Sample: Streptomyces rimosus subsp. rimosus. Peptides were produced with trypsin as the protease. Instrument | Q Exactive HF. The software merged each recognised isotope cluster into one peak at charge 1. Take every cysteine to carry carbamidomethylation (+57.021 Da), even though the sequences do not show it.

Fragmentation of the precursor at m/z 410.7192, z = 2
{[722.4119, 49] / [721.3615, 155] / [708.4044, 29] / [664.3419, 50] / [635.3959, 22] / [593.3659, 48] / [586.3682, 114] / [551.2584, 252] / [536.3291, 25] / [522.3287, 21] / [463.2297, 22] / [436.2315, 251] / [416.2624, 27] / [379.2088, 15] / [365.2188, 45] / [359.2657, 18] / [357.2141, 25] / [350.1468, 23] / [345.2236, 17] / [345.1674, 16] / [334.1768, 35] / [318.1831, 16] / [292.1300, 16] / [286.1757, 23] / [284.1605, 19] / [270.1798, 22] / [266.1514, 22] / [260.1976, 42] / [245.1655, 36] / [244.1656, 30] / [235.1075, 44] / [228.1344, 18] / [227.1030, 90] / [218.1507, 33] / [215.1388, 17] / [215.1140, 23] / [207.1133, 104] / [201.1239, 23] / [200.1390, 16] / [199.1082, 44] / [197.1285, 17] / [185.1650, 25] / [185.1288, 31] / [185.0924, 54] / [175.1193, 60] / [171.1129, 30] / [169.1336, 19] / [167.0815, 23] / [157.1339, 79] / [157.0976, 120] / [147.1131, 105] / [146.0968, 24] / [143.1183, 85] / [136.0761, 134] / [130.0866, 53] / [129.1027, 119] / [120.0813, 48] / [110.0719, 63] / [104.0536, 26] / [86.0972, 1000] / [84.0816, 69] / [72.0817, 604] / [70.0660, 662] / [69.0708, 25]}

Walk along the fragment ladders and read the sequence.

The neutral mass is 819.424 Da for the 2+ precursor at m/z 410.7192.

y series, C-terminal end first, starting from the mass of water plus a proton (19.018):
y1 175.1193: +156.1015 = R
y3 379.2088: +204.0895 = tentatively F + G, order unknown
y4 436.2315: +57.0227 = G
y5 551.2584: +115.0269 = perhaps D
y6 664.3419: +113.0835 = L/I
y7 721.3615: +57.0196 = G
Final y -> MH+: 99.07 = V

b ladder, starting at 1.007 for a proton, read from the N-terminus:
b 157.0976: +156.0903 = tentatively R, or G + V, order unknown
b 270.1798: +113.0822 = L/I

Putting the steps together: VGL<gap 115.0269>G<gap 204.0895>R. This is not a full sequence. I and L are not distinguished.

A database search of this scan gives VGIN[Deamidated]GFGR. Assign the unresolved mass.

The gap of 115.0269 is N[Deamidated], calculated 115.027.
The gap of 204.0895 is FG, calculated 204.090.
Peptide mass: 819.424 Da (calculated).

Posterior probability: 0.99
Peak annotations:
72.0817  immonium V
86.0972  immonium L/I
120.0813  immonium F
129.1027  a2+
143.1183  int(GI-CO)
157.0976  b2+
171.1129  int(GI)
175.1193  y1+
215.1140  y2-NH3+
270.1798  b3+
379.2088  y3+
436.2315  y4+
551.2584  y5+
664.3419  y6+
721.3615  y7+